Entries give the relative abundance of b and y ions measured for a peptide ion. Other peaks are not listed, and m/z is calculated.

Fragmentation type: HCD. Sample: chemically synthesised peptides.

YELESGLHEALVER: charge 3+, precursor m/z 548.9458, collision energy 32
175.12	9	y1
293.11	43	b2
304.16	6	y2
403.23	7	y3
406.20	2	b3
427.23	29	y7(2+)
483.77	4	y8(2+)
512.28	11	y9(2+)
516.31	8	y4
555.80	55	y10(2+)
587.35	18	y5
620.32	34	y11(2+)
676.86	100	y12(2+)
716.39	30	y6
741.38	25	y13(2+)
853.45	31	y7
966.54	3	y8
1023.56	6	y9
1110.59	12	y10
1239.63	3	y11

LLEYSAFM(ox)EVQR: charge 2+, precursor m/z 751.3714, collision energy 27
175.12	15	y1
227.18	85	b2
303.18	17	y2
356.22	60	b3
402.25	10	y3
413.20	5	y6(2+)
448.72	2	y7(2+)
492.23	4	y8(2+)
519.28	8	b4
531.29	17	y4
573.77	12	y9(2+)
606.31	5	b5
638.29	7	y10(2+)
677.35	4	b6
678.32	29	y5
694.83	4	y11(2+)
824.42	4	b7
825.39	56	y6
896.43	53	y7
971.45	3	b8
983.46	100	y8
1146.52	71	y9
1275.57	70	y10
1388.65	5	y11

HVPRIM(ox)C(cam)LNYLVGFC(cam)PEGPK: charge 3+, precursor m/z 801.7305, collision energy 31
147.11	11	y1
237.13	100	b2
244.17	9	y2
301.19	25	y3
455.72	4	b7(2+)
512.26	6	b8(2+)
527.28	38	y5
569.29	48	b9(2+)
650.82	43	b10(2+)
687.31	13	y6
707.36	33	b11(2+)
756.89	8	b12(2+)
834.38	14	y7
891.40	82	y8
990.47	52	y9
1084.03	56	y18(2+)
1103.56	19	y10
1133.56	8	y19(2+)
1137.57	7	b9
1266.62	7	y11
1300.63	5	b10
1380.66	4	y12

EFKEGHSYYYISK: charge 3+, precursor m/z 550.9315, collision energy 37
147.11	47	y1
234.14	100	y2
277.12	2	b2
347.23	26	y3
364.67	2	b6(2+)
405.21	2	b3
408.19	1	b7(2+)
489.72	2	b8(2+)
510.29	21	y4
534.26	1	b4
559.27	3	y9(2+)
571.25	2	b9(2+)
623.79	2	y10(2+)
673.36	23	y5
687.84	7	y11(2+)
728.34	4	b6
815.37	1	b7
836.42	11	y6
923.45	18	y7
978.43	3	b8
1117.53	1	y9
1141.49	5	b9
1246.57	2	y10
1304.56	1	b10

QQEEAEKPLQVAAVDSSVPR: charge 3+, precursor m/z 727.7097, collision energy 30
175.12	7	y1
186.12	2	y3(2+)
257.12	20	b2
272.17	23	y2
371.24	8	y3
380.20	2	y7(2+)
386.17	5	b3
458.27	12	y4
515.21	2	b4
527.26	7	b9(2+)
545.30	66	y5
586.25	4	b5
591.29	2	b10(2+)
640.83	2	b11(2+)
660.33	100	y6
669.87	11	y13(2+)
676.35	3	b12(2+)
711.86	2	b13(2+)
715.29	6	b6
733.92	18	y14(2+)
759.40	72	y7
761.40	7	b14(2+)
798.44	7	y15(2+)
830.44	93	y8
833.96	12	y16(2+)
898.48	15	y17(2+)
901.47	93	y9
963.00	32	y18(2+)
1000.54	41	y10
1027.03	4	y19(2+)
1128.60	10	y11
1241.68	2	y12
1338.74	21	y13

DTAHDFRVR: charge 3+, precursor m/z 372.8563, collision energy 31
175.12	11	y1
215.65	1	y3(2+)
217.08	4	b2
274.19	6	y2
289.18	100	y4(2+)
346.70	14	y5(2+)
415.23	37	y6(2+)
422.19	1	b7(2+)
425.18	4	b4
430.29	1	y3
450.74	43	y7(2+)
501.27	5	y8(2+)
540.20	4	b5
577.36	6	y4
692.38	5	y5
829.44	1	y6

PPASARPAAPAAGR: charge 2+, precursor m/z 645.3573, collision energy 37
175.12	41	y1
195.11	6	b2
232.14	3	y2
266.15	6	b3
353.18	4	b4
469.27	4	y10(2+)
471.27	5	y5
494.27	6	b11(2+)
542.30	4	y6
580.32	16	b6
596.83	35	y13(2+)
710.39	100	y8
819.45	6	b9
1115.60	18	b13

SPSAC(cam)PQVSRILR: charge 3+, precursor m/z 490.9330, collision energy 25
175.12	1	y1
185.09	16	b2
272.12	3	b3
322.71	1	y5(2+)
343.16	2	b4
372.25	1	y6(2+)
436.28	1	y7(2+)
484.80	30	y8(2+)
503.19	2	b5
564.82	28	y9(2+)
600.34	28	y10(2+)
643.85	100	y11(2+)
648.84	2	b12(2+)
692.38	7	y12(2+)

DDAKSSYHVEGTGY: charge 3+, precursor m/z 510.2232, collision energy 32
182.08	100	y1
231.06	17	b2
239.10	30	y2
302.10	4	b3
452.69	43	b8(2+)
502.23	15	b9(2+)
566.75	16	b10(2+)
595.26	13	b11(2+)
645.78	2	b12(2+)
674.29	10	b13(2+)
767.32	11	b7
904.38	12	b8
1003.45	5	b9

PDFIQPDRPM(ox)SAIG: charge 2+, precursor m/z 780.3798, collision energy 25
189.12	3	y2
213.09	20	b2
360.16	54	b3
473.24	29	b4
544.26	1	y10(2+)
591.28	5	y6
601.30	47	b5
607.29	4	b10(2+)
650.80	6	b11(2+)
674.34	2	y12(2+)
686.32	55	b12(2+)
698.35	1	b6
742.86	47	b13(2+)
747.38	6	y7
813.38	3	b7
862.41	2	y8
959.46	100	y9
969.48	6	b8
1087.52	35	y10
1200.60	10	y11
1213.57	2	b10
1347.67	6	y12
1371.64	4	b12
1462.70	3	y13

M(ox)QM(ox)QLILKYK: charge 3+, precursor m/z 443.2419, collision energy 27
147.11	8	y1
276.10	19	b2
276.18	12	y4(2+)
310.18	30	y2
332.72	14	y5(2+)
389.27	5	y6(2+)
423.14	10	b3
438.27	22	y3
453.29	8	y7(2+)
526.81	27	y8(2+)
551.20	55	b4
551.36	100	y4
590.84	4	y9(2+)
664.28	42	b5
664.44	47	y5
777.36	4	b6
777.52	9	y6
905.58	2	y7

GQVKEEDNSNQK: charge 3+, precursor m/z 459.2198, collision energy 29
147.11	100	y1
186.09	81	b2
285.16	17	b3
389.21	10	y3
476.25	38	y4
546.25	63	y9(2+)
590.29	26	y5
595.79	76	y10(2+)
705.32	7	y6
834.36	10	y7
963.40	36	y8